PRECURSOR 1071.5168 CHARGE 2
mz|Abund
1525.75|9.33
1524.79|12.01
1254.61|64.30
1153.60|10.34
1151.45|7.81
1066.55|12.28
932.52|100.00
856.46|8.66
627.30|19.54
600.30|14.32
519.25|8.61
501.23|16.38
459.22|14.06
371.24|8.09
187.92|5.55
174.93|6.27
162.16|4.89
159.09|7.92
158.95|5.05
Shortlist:
* (pyro)-QVFTWSGVPEGDGLEWPVR (tentative)
Explained peaks: {"y3 +PVR": 371.24, "y7": 856.46, "y11": 1254.61, "b4": 459.22, "b5-H2O": 627.30, "imm(W)": 159.09}

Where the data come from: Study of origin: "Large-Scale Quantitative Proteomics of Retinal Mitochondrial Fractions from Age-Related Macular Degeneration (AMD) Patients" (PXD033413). Organism: Homo sapiens. The sample: material: retinal pigment epithelium, organelle-enriched fraction; clinical group: no AMD (Minnesota Grading System stage 1). enzyme=trypsin. Which instrument? Orbitrap Fusion Lumos.